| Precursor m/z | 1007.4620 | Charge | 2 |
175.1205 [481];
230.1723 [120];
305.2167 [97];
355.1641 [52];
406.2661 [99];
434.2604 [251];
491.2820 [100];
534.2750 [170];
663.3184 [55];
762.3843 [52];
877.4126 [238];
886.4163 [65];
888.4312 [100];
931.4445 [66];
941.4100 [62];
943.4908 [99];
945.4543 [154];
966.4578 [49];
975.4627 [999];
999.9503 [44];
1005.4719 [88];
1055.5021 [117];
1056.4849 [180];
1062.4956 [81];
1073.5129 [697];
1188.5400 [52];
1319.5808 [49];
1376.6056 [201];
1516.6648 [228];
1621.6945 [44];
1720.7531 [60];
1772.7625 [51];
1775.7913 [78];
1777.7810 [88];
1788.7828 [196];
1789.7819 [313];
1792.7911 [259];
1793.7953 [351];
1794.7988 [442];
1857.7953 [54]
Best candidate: [TMTpro]-EGM[Oxidation]GMDQGPQEMIDR (near certain)
Modified residues: a TMTpro tag on the N-terminus and oxidation on M3; Elemental formula: C74[13C]7H133N21[15N]2O30S3; Monoisotopic mass: 2012.8926 Da; Mass error: +8.3 ppm; Intensity explained: 66%; Cleavages seen: 11 of 14; Species: Mus musculus; Precursor neutral mass: 2012.909 Da; Stretches of unproven order: P9-Q10, M12-D14
Assigned peaks: y(1)+ at 175.1205, intact tag at 305.2167, internal PQE at 355.1641, a(1)+ at 406.2661, b(1)+ at 434.2604, b(2)+ at 491.2820, y(4)+ at 534.2750, y(5)+ at 663.3184, b(5)-CH4SO+ at 762.3843, b(6)-CH4SO+ at 877.4126, y(7)+ at 888.4312, b(6)+ at 941.4100, y(8)+ at 945.4543, parent-CH4SO++ at 975.4627, b(7)-CH4SO+ at 1005.4719, y(9)-H2O+ at 1055.5021, y(9)-NH3+ at 1056.4849, b(8)-CH4SO+ at 1062.4956, y(9)+ at 1073.5129, y(10)+ at 1188.5400, y(11)+ at 1319.5808, y(12)+ at 1376.6056, y(14)-CH4SO+ at 1516.6648

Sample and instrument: Material from Mus musculus was analysed. Recorded for this sample: run type: fraction series; material: neocortex; fraction: basic pH fraction 20. The proteins were cleaved with trypsin. The mass spectrometer used was Orbitrap Exploris 480, with HCD as the fragmentation method.